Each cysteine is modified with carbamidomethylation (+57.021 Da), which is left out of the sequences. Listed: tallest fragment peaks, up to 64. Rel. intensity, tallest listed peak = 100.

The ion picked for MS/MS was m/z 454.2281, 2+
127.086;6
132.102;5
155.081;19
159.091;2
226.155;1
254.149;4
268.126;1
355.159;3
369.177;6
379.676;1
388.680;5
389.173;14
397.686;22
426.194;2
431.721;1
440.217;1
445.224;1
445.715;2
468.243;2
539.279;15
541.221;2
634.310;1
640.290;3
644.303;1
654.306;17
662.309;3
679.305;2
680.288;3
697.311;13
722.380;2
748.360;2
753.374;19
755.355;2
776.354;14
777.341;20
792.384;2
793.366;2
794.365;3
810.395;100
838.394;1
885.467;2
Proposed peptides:
- IFGTNENL (0.90)
Formula: C40H62N10O14; Theoretical neutral mass: 906.4447 Da; Precursor mass error: -3.4 ppm; Bonds covered: 3 of 7; From protein: Small integral membrane protein 27 (SMIM27, A0A1B0GUW7); Position in protein: 48-55; Protein's organism: Homo sapiens; Observed mass: 906.442 Da; Residues the ladder does not order: F2-E6
Identified fragments: 132.102 = y1 | 445.224 = precursor-H2O(2+) | 445.715 = precursor-NH3(2+) | 644.303 = b6-H2O | 662.309 = b6 | 748.360 = a7 | 776.354 = b7 | 777.341 = y7-NH3 | 794.365 = y7

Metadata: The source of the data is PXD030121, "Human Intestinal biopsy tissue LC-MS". Material from Homo sapiens was analysed. Recorded for this sample: material: colon biopsy tissue; clinical group: severe ulcerative colitis; treatment: none (no infliximab history). Enzymatic digestion was performed using trypsin. MS instrument: Orbitrap Exploris 480 | fragmentation: HCD.